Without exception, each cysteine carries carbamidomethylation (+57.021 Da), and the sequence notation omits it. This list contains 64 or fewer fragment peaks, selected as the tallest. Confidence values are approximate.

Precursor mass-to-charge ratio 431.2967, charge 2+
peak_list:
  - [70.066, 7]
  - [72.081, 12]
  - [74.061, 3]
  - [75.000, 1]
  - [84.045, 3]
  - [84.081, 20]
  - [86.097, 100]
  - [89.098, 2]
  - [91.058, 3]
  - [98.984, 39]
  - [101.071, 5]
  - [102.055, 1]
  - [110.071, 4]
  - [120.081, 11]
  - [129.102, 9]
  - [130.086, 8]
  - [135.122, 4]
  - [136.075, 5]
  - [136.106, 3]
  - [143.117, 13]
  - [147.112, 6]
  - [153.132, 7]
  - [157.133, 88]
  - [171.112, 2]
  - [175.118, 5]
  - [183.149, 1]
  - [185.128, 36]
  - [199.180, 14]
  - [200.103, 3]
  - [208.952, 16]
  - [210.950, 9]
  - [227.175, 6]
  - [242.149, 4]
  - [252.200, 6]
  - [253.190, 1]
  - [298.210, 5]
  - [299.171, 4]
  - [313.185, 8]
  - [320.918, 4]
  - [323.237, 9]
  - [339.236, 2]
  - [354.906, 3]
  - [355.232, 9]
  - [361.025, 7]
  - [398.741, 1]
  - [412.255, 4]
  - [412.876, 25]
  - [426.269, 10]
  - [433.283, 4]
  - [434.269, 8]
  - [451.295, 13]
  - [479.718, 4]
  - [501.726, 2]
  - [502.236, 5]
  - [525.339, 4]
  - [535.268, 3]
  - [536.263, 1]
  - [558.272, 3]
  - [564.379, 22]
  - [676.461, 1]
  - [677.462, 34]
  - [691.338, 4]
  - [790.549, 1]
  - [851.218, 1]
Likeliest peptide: ALLIQAVK[Label:13C(6)] (confidence 0.99)
Modified residues: a heavy SILAC label on K8
Elemental formula: C34[13C]6H74N10O10
Theoretical neutral mass: 860.5791 Da
Explained intensity: 67%
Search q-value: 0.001
Protein: Tumor protein p63-regulated gene 1-like protein (Tprg1l, Q9DBS2)
Protein positions: 208-215
Order not fixed by the main ion series: none
Fragment assignments: 72.081 -> V immonium; 84.045 -> Q-NH3 immonium; 86.097 -> L/I immonium; 101.071 -> Q immonium; 135.122 -> y1-H2O; 136.106 -> y1-NH3; 143.117 -> AV-CO internal; 153.132 -> y1; 157.133 -> a2; 171.112 -> AV internal; 185.128 -> b2; 199.180 -> LL-CO internal; 200.103 -> QA internal; 227.175 -> LL internal; 242.149 -> IQ internal; 252.200 -> y2; 298.210 -> b3; 299.171 -> QAV internal; 313.185 -> IQA internal; 323.237 -> y3; 339.236 -> y6^2; 355.232 -> LIQ internal; 412.255 -> IQAV internal; 426.269 -> LIQA internal; 433.283 -> y4-H2O; 434.269 -> y4-NH3; 451.295 -> y4; 564.379 -> y5; 677.462 -> y6; 790.549 -> y7

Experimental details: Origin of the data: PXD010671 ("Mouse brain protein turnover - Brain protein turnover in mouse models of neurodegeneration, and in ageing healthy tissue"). The sample analysed here came from Mus musculus. Recorded for this sample: medium: heavy lysine (13C6-lysine) diet. Proteins were subjected to digestion with trypsin. Fragmentation was carried out by HCD, with Q Exactive as the instrument.